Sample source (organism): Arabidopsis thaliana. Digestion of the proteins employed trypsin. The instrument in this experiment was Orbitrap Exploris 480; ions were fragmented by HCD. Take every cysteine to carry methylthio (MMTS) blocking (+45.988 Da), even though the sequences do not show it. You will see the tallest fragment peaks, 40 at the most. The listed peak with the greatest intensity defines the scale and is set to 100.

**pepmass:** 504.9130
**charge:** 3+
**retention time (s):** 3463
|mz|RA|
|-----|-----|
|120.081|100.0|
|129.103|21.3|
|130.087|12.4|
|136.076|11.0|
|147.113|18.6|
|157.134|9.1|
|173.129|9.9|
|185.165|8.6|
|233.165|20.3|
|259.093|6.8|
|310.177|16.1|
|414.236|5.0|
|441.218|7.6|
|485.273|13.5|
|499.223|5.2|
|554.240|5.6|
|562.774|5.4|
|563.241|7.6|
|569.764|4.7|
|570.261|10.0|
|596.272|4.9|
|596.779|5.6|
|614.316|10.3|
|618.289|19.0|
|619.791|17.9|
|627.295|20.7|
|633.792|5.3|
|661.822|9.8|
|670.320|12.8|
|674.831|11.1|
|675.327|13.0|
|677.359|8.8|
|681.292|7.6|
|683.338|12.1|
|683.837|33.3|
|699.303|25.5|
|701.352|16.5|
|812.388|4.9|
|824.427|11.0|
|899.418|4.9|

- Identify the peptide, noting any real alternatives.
  KGVEAESIEEMYK, probability 99%

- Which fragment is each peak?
  699.303 -> y5 | 129.103 -> y1-H2O | 147.113 -> y1 | 701.352 -> b7 | 310.177 -> y2 | 485.273 -> b5 | 130.087 -> y1-NH3 | 683.338 -> b7-H2O | 136.076 -> imm. Y | 614.316 -> b6 | 570.261 -> y4 | 681.292 -> y5-H2O | 441.218 -> y3 | 414.236 -> b4 | 899.418 -> y7 | 812.388 -> y6

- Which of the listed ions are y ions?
  y1, y2, y3, y4, y5, y6 and y7.

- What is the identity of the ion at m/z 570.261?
  The peak at m/z 570.261 comes from y4, that is, the last 4 residues (EMYK), charge 1+.

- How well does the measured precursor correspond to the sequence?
  The calculated m/z equals 504.9132; accordingly, the error equals -0.4 ppm.

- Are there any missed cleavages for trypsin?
  1, after K1.